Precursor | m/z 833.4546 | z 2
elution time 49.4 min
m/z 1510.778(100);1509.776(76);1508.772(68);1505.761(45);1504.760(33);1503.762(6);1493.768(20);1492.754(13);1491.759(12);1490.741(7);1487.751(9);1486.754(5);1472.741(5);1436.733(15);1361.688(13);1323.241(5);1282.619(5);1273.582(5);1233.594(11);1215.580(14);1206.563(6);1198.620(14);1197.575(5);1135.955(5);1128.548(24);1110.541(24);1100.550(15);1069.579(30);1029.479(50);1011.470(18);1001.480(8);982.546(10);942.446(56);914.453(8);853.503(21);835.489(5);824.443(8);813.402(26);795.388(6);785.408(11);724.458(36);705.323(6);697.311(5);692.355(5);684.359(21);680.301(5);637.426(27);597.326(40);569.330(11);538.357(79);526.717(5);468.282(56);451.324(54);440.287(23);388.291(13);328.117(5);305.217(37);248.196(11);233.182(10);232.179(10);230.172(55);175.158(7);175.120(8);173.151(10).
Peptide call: (+304.21)-YESEESVSK(+304.21)
Confidence: near certain, 99%
Next best: nothing close
Modified residues: a TMTpro tag on the N-terminus and a TMTpro tag on K9
Molecular formula: C60[13C]14H118N12[15N]4O26
Precursor mass error: +11.5 ppm
Bonds covered: 8 of 8
Protein: Lysosomal-trafficking regulator (Lyst, P97412)
Measured neutral mass: 1664.895 Da
Order not shown by the fragments: none
Ion assignments:
y1 451.324
y2 538.357
y3 637.426
y4 724.458
y5 853.503
y6 982.546
y7 1069.579
y8 1198.620
b1 468.282
b2 597.326
b3 684.359
b4 813.402
b5 942.446
b6 1029.479
b7 1128.548
b8 1215.580
y5-H2O 835.489
b4-H2O 795.388
b6-H2O 1011.470
b7-H2O 1110.541
b8-H2O 1197.575
a1 440.287
a2 569.330
a4 785.408
a5 914.453
a6 1001.480
a7 1100.550
prec-H2O++ 824.443
intact tag 305.217

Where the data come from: The sample was prepared from Mus musculus. Neocortex tissue fractions run on short gels, in-gel trypsin digestion, TMT 18-plex labelling, pooling, basic pH reverse phase fractionation, nano C18 LC-MS/MS (90 min gradient) in data-dependent HCD mode on an Orbitrap. Experimental condition: run type: fraction series; material: neocortex; fraction: basic pH fraction 42. The protease here was trypsin. Measured on Orbitrap Exploris 480 (HCD).